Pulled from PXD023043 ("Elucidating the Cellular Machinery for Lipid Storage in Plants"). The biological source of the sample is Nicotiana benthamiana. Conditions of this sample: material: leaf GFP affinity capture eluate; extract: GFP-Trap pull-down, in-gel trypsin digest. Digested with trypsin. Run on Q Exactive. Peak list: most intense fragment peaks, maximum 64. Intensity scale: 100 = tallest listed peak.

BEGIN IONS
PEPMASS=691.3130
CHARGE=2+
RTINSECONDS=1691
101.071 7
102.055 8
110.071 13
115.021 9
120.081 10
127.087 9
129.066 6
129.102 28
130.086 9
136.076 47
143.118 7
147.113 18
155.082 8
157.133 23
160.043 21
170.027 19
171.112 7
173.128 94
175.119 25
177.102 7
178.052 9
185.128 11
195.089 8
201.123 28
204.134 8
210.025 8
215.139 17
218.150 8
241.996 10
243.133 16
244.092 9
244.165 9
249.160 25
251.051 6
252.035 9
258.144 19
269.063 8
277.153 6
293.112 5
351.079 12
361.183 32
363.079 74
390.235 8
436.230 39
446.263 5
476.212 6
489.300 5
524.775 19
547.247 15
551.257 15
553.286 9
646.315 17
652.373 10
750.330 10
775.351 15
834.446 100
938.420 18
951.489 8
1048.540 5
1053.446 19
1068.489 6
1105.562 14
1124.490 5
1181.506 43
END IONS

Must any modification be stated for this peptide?
Nope.

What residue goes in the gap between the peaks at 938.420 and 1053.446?
The two peaks differ by 115.026; this matches aspartate (D), residue mass 115.027.

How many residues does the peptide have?
13 amino acid residues.

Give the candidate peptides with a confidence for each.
{"SIGADYEVADGER": 0.99}

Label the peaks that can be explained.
{"a2": 173.128, "imm(Y)": 136.076, "y11": 1181.506, "y3": 361.183, "b2": 201.123, "y1": 175.119, "b3": 258.144, "y9": 1053.446, "y8": 938.420, "y6": 646.315, "y5": 547.247, "y7": 775.351, "int(GAD)": 244.092, "imm(E)": 102.055, "y4": 476.212, "y10": 1124.490}

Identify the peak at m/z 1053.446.
Assignment for m/z 1053.446: y9, i.e. the last 9 residues (DYEVADGER), charge 1+.

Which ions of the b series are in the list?
b2 and b3.

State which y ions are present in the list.
y1, y3, y4, y5, y6, y7, y8, y9, y10 and y11.